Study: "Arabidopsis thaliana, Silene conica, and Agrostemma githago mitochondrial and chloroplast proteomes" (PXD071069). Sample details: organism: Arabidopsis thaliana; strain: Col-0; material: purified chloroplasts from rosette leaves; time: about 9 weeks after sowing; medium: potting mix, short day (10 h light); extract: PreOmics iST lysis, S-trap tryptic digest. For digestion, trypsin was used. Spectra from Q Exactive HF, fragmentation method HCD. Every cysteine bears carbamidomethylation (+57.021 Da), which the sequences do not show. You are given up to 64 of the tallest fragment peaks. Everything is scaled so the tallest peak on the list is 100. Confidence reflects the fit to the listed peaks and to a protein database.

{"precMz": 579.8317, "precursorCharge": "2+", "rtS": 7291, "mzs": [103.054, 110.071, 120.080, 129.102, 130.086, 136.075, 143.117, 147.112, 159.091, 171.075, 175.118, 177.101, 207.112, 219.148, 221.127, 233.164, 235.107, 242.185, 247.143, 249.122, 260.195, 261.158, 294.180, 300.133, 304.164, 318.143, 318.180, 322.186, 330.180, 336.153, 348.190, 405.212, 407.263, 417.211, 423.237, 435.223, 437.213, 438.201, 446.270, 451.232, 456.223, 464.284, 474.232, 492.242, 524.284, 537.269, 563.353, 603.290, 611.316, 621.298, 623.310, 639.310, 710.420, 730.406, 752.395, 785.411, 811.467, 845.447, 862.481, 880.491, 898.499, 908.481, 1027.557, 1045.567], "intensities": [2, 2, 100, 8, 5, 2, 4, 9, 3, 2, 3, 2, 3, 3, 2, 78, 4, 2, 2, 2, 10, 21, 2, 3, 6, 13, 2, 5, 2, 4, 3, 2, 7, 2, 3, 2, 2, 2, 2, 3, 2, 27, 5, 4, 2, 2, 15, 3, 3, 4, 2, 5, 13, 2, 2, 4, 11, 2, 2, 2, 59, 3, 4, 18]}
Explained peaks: y(1) +K (147.112); y(2) +L (260.195); y(3) +F (407.263); y(4) +G (464.284); y(5) +V (563.353); y(6) +F (710.420); y(7) +T (811.467); y(8) +S (898.499); y(9) +F (1045.567); b(2) +IF (261.158); b(3) +S (348.190); b(7) (752.395); y(1)-H2O (129.102); y(1)-NH3 (130.086); y(2)-H2O (242.185); y(8)-H2O (880.491); y(9)-H2O (1027.557); b(3)-H2O (330.180); a(2) (233.164); int FS-CO (207.112); int FV-CO (219.148); int TF-CO (221.127); int FS (235.107); int FV (247.143); int TF (249.122); int FVG (304.164); int FST-H2O (318.143); int GFL (318.180); int FST (336.153); int TFVG (405.212); int STFV (435.223); int FVGF (451.232); immonium F (120.080)
Proposed peptide: IFSTFVGFLK
ID confidence: 0.99
Could also be: none found
Mods: none
Elemental formula: C59H87N11O13
Calculated monoisotopic mass: 1157.6485 Da
Error: +0.3 ppm
Explained intensity: 84%
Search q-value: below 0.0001